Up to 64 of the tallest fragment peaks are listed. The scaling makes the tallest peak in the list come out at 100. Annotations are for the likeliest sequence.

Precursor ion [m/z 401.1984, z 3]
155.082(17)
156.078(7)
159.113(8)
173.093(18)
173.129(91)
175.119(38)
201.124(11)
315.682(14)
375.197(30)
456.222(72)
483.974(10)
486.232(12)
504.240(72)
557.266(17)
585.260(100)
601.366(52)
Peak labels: y1 +R at 175.119, y3 +AE at 375.197, y4 +E at 504.240, b4 at 456.222, b5 +E at 585.260, y4-H2O at 486.232, a5 at 557.266
Call: RSPDEIEAER, probability 0.99
Precursor mass error: -0.1 ppm | Explained intensity: 60% | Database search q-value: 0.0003 | Protein: Translation initiation factor IF-2 (infB, Q9HV55) | Stretches of unproven order: R1-D4, A8-E9

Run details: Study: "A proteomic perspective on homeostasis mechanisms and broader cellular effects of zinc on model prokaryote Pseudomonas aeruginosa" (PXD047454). The biological material was derived from Pseudomonas aeruginosa PAO1. Proteomic study of how zinc availability affects Pseudomonas aeruginosa, comparing cultures grown in M9 minimal medium with or without 14.2 µM added Zn2+. Strain MPAO1 and a cntM knockout unable to make the zinc-complexing metabolite pseudopaline were used, with biological triplicates analysed by both DDA and DIA. Experimental condition: material: cells; medium: M9 minimal medium; time: 16 h (mid-log phase). Proteins were proteolysed with trypsin. Measurements were performed with Q Exactive as the instrument.